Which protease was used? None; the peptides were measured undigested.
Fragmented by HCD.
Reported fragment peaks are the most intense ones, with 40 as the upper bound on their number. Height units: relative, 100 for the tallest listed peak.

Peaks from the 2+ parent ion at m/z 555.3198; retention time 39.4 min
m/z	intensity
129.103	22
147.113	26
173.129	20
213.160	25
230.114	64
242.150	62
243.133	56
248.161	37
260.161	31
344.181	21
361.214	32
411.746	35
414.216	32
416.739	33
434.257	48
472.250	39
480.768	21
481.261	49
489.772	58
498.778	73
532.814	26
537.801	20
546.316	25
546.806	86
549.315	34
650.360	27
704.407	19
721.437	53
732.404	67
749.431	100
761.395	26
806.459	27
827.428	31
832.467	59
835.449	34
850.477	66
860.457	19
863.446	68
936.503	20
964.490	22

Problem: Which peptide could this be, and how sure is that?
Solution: TRYKTVTQL, probability 0.99

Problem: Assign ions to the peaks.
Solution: 749.43 b6, 546.81 prec-NH3++, 732.40 b6-NH3, 850.48 b7, 230.11 internal-TQ, 242.15 y2-H2O, 832.47 b7-H2O, 489.77 b8++, 243.13 y2-NH3, 721.44 a6, 481.26 b8-NH3++, 835.45 y7-NH3, 549.32 b4, 416.74 b7-H2O++, 260.16 y2, 650.36 b5, 546.32 prec-H2O++, 344.18 y3-NH3, 480.77 b8-H2O++

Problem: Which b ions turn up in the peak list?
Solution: b4, b5, b6, b7 and b8.

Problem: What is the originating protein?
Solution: EMILIN-2 (EMILIN2, Q9BXX0), residues 97 to 105.